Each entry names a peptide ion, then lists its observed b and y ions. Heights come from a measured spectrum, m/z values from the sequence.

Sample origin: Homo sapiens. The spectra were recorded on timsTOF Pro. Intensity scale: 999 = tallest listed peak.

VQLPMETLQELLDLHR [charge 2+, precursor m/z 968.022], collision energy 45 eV
228.134,999 "b2"
341.218,566 "b3"
425.262,675 "y3"
540.289,675 "y4"
569.312,452 "b5"
653.373,496 "y5"
766.457,776 "y6"
799.402,649 "b7"
895.500,426 "y7"
1023.558,350 "y8"
1136.642,185 "y9"
1237.690,280 "y10"
1366.733,115 "y11"
1497.773,458 "y12"
1594.826,388 "y13"

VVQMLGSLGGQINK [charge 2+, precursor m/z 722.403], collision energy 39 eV
327.203,450 "b3"
458.243,334 "b4"
502.298,394 "y4"
559.320,370 "y5"
616.341,107 "y6"
729.425,183 "y7"
816.457,509 "y8"
828.465,310 "b8"
873.479,494 "y9"
986.563,999 "y10"
1117.603,283 "y11"
1245.662,179 "y12"

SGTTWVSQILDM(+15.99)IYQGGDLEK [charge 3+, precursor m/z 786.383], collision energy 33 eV
389.239,593 "y3"
533.235,243 "b5"
561.288,117 "y5"
618.309,999 "y6"
632.304,953 "b6"
642.792,517 "y11^2"
746.368,477 "y7"
755.877,517 "y13^2"
909.431,538 "y8"
912.956,675 "y16^2"
960.479,254 "b9"
1022.515,284 "y9"
1284.578,127 "y11"
1397.662,51 "y12"
1510.746,314 "y13"

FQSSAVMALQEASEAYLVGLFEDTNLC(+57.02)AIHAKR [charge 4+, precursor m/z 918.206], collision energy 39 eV
511.310,506 "y4"
521.235,695 "b5"
714.357,675 "y12^2"
751.344,290 "b7"
787.891,61 "y13^2"
822.381,338 "b8"
844.433,668 "y14^2"
855.462,304 "y7"
872.944,601 "y15^2"
922.478,851 "y16^2"
935.466,331 "b9"
968.546,479 "y8"
979.020,999 "y17^2"
1060.552,628 "y18^2"
1096.070,607 "y19^2"
1160.591,466 "y20^2"
1192.567,169 "b11"
1204.107,763 "y21^2"
1239.626,641 "y22^2"
1304.147,803 "y23^2"
1460.237,594 "y26^2"

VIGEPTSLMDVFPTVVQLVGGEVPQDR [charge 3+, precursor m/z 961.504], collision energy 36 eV
399.224,910 "b4"
418.204,589 "y3"
515.257,736 "y4"
535.285,698 "y10^2"
597.324,295 "b6"
599.315,359 "y11^2"
614.326,602 "y5"
684.356,384 "b7"
743.368,500 "y6"
797.433,480 "y15^2"
797.440,288 "b8"
800.390,352 "y7"
857.411,999 "y8"
928.481,583 "b9"
956.480,999 "y9"
1043.508,404 "b10"
1043.536,756 "y19^2"
1069.564,224 "y10"
1142.576,263 "b11"
1143.594,122 "y21^2"
1197.622,691 "y11"
1289.645,301 "b12"
1296.691,384 "y12"
1386.697,468 "b13"
1496.807,263 "y14"

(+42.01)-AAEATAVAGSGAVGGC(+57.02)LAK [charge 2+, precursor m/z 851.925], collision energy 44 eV
314.135,999 "b3"
385.172,463 "b4"
486.219,453 "b5"
548.286,561 "y5"
557.257,268 "b6"
605.308,536 "y6"
656.325,515 "b7"
704.376,417 "y7"
727.362,67 "b8"
784.384,397 "b9"
832.435,335 "y9"
919.467,366 "y10"
976.488,355 "y11"
1047.525,469 "y12"
1146.594,427 "y13"
1217.631,258 "y14"

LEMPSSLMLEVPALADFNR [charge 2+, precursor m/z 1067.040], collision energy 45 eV
374.174,259 "b3"
551.257,669 "y4"
558.259,518 "b5"
622.294,633 "y5"
645.291,999 "b6"
735.378,482 "y6"
758.375,972 "b7"
806.416,562 "y7"
889.416,749 "b8"
903.468,731 "y8"
1002.500,562 "b9"
1002.537,660 "y9"
1131.542,80 "b10"
1131.579,392 "y10"
1230.611,776 "b11"
1244.663,384 "y11"
1375.704,580 "y12"

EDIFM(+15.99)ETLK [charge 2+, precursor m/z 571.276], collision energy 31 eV
361.245,685 "y3"
637.323,679 "y5"
652.265,490 "b5"
784.391,999 "y6"
897.475,457 "y7"